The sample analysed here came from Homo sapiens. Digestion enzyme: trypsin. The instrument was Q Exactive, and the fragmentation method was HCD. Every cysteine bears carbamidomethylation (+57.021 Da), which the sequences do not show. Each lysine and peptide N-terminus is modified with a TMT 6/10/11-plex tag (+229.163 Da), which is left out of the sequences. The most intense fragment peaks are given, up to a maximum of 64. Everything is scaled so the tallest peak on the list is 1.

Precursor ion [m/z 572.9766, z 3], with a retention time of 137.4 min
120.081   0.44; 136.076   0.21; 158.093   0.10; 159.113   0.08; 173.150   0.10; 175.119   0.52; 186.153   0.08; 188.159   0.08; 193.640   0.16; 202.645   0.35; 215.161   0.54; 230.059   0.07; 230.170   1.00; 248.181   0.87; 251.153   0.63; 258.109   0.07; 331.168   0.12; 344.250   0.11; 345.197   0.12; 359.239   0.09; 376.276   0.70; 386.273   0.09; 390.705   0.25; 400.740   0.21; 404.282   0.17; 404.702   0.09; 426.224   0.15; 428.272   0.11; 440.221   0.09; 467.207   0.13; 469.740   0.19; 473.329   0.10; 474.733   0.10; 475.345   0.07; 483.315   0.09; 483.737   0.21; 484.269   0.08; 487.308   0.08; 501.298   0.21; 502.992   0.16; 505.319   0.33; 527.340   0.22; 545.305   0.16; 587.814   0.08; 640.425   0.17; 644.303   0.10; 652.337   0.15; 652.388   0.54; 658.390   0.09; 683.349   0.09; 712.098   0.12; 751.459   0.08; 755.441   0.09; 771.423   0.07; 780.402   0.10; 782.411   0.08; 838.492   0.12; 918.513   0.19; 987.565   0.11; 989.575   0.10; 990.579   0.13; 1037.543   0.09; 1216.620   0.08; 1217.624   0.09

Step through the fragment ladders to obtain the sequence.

Precursor m/z = 572.9766, charge = 3+, neutral mass = 1715.908 Da.

Here is the y series, read from the C-terminus and starting from water plus a proton (19.018):
y1 376.276: +357.258 = K(+229.16)
y2 505.319: +129.043 = E
y3 652.388: +147.069 = F
y4 751.459: +99.071 = V
y5 838.492: +87.033 = S
y(n) 1216.620: +378.128 = a gap, left open
What remains between the final y ion and the whole peptide (MH+)? 500.30 = a mass that would fit D + R, after taking off the terminal +229.16

For the b series, read from the N-terminus and start from a proton (1.007):
b1 386.273: +385.266 = R with the terminal +229.16
b2 501.298: +115.025 = a mass that would fit D

Partial sequence: R[115.025][378.128]SVFEK.

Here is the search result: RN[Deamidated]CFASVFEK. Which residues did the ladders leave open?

N[Deamidated] weighs 115.027, for the gap of 115.025.
C[Carbamidomethyl]FA weighs 378.136, for the gap of 378.128.
The peptide's calculated mass is 1715.907 Da.

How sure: secure, 99%
Identified fragments: F immonium 120.081; b1^2 193.640; tag ion 230.170; b2^2 251.153; b3^2 331.168; y1 376.276; b1 386.273; b4^2 404.702; b5^2 440.221; b6-18^2 474.733; b6^2 483.737; b2-17 484.269; y2-18 487.308; b2 501.298; y2 505.319; b3-17 644.303; y3 652.388; y4 751.459; y5 838.492; y8 1216.620; y8 13C 1217.624